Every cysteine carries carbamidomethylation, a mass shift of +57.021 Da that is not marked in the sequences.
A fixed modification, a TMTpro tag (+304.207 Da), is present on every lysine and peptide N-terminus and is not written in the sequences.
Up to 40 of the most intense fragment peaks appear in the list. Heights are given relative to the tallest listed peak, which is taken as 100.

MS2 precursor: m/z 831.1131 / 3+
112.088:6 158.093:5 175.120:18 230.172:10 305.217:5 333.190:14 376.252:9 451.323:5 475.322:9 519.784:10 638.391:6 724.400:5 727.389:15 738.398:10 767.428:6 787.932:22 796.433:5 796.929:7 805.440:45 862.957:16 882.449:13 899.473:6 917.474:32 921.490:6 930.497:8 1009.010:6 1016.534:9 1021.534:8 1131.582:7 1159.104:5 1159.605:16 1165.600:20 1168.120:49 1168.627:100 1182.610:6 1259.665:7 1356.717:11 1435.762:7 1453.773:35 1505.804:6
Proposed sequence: AVYEDRPPGSVVPTSVAEASR
Estimated probability: 0.99
Modified residues: only the fixed ones | Molecular formula: C102[13C]7H176N28[15N]2O36 | Monoisotopic mass: 2490.3039 Da | Error: +5.4 ppm | Explained intensity: 61% | Protein: WD repeat-containing protein 13 (Wdr13, Q91V09) | Organism: Mus musculus | Residues the ladder does not order: G9-V11, P13-S15, V16-E18, A19-S20
Explained peaks: 175.120 -> y1 | 333.190 -> y3 | 917.474 -> y9 | 1016.534 -> y10 | 1259.665 -> y13 | 1356.717 -> y14 | 1453.773 -> y15 | 727.389 -> y15^2+ | 805.440 -> y16^2+ | 862.957 -> y17^2+ | 1009.010 -> y19^2+ | 376.252 -> b1 | 475.322 -> b2 | 638.391 -> b3 | 767.428 -> b4 | 882.449 -> b5 | 519.784 -> b6^2+ | 738.398 -> b11^2+ | 787.932 -> b12^2+ | 930.497 -> b15^2+ | 1159.104 -> b20^2+ | 158.093 -> y1-17 | 1435.762 -> y15-18 | 796.433 -> y16-18^2+ | 796.929 -> y16-17^2+ | 1021.534 -> b6-17 | 921.490 -> b15-18^2+ | 112.088 -> imm R-17 | 305.217 -> tag ion

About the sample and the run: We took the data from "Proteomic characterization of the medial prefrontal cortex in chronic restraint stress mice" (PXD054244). This one is from Mus musculus. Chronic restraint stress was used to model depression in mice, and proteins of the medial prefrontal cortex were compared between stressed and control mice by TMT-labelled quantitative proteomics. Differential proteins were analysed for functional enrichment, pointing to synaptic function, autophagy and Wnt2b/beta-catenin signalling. Recorded for this sample: material: medial prefrontal cortex. The digesting enzyme was trypsin. Mass spectrometer used: Orbitrap Fusion Lumos.